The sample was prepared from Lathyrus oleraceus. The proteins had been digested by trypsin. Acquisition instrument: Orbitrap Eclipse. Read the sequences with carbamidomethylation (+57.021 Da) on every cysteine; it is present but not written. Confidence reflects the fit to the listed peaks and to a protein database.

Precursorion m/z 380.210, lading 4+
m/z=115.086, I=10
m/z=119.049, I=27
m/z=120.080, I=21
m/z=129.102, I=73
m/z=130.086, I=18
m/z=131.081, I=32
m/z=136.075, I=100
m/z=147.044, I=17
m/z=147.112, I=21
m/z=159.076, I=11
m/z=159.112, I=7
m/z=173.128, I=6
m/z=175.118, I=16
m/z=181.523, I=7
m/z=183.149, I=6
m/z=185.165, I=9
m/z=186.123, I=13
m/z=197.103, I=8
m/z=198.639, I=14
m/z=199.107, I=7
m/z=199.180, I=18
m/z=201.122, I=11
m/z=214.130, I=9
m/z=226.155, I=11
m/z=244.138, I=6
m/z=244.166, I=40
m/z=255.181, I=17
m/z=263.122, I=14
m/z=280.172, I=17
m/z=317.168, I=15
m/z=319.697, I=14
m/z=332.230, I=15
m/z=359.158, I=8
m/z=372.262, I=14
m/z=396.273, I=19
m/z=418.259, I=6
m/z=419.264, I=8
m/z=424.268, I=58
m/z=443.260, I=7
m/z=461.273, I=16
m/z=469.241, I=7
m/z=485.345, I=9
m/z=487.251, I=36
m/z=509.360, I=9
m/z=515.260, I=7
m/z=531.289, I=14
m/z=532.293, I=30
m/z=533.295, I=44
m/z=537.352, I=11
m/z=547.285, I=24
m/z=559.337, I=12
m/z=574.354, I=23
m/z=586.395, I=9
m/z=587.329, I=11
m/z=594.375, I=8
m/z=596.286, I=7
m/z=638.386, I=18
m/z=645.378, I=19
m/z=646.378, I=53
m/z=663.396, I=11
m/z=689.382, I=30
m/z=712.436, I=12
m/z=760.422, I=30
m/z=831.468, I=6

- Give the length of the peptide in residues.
  Length: 15 residues.

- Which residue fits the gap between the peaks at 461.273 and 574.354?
  Taking the difference yields 113.081, in agreement with leucine or isoleucine (L/I), residue mass 113.084.

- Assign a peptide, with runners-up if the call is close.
  - KSVGDLSAADLEGKK (confidence 0.99)

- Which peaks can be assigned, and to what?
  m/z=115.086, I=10 unassigned
m/z=119.049, I=27 unassigned
m/z=120.080, I=21 unassigned
m/z=129.102, I=73 y1-H2O
m/z=130.086, I=18 y1-NH3
m/z=131.081, I=32 unassigned
m/z=136.075, I=100 unassigned
m/z=147.044, I=17 unassigned
m/z=147.112, I=21 y1
m/z=159.076, I=11 unassigned
m/z=159.112, I=7 unassigned
m/z=173.128, I=6 unassigned
m/z=175.118, I=16 unassigned
m/z=181.523, I=7 unassigned
m/z=183.149, I=6 unassigned
m/z=185.165, I=9 unassigned
m/z=186.123, I=13 unassigned
m/z=197.103, I=8 unassigned
m/z=198.639, I=14 unassigned
m/z=199.107, I=7 b2-NH3
m/z=199.180, I=18 unassigned
m/z=201.122, I=11 unassigned
m/z=214.130, I=9 unassigned
m/z=226.155, I=11 unassigned
m/z=244.138, I=6 unassigned
m/z=244.166, I=40 unassigned
m/z=255.181, I=17 unassigned
m/z=263.122, I=14 unassigned
m/z=280.172, I=17 unassigned
m/z=317.168, I=15 unassigned
m/z=319.697, I=14 unassigned
m/z=332.230, I=15 y3
m/z=359.158, I=8 unassigned
m/z=372.262, I=14 unassigned
m/z=396.273, I=19 unassigned
m/z=418.259, I=6 unassigned
m/z=419.264, I=8 unassigned
m/z=424.268, I=58 unassigned
m/z=443.260, I=7 y4-H2O
m/z=461.273, I=16 y4
m/z=469.241, I=7 b5-H2O
m/z=485.345, I=9 unassigned
m/z=487.251, I=36 b5
m/z=509.360, I=9 unassigned
m/z=515.260, I=7 unassigned
m/z=531.289, I=14 unassigned
m/z=532.293, I=30 unassigned
m/z=533.295, I=44 unassigned
m/z=537.352, I=11 unassigned
m/z=547.285, I=24 unassigned
m/z=559.337, I=12 unassigned
m/z=574.354, I=23 y5
m/z=586.395, I=9 unassigned
m/z=587.329, I=11 unassigned
m/z=594.375, I=8 unassigned
m/z=596.286, I=7 unassigned
m/z=638.386, I=18 unassigned
m/z=645.378, I=19 unassigned
m/z=646.378, I=53 unassigned
m/z=663.396, I=11 unassigned
m/z=689.382, I=30 y6
m/z=712.436, I=12 unassigned
m/z=760.422, I=30 y7
m/z=831.468, I=6 y8

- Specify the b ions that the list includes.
  b5.

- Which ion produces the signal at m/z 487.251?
  m/z 487.251 = b5; the first 5 residues (KSVGD), charge 1+.

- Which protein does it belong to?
  Phosphoglycerate kinase (KIW84_010283, A0A9D5B9J8, Pisum sativum), residues 79 to 93.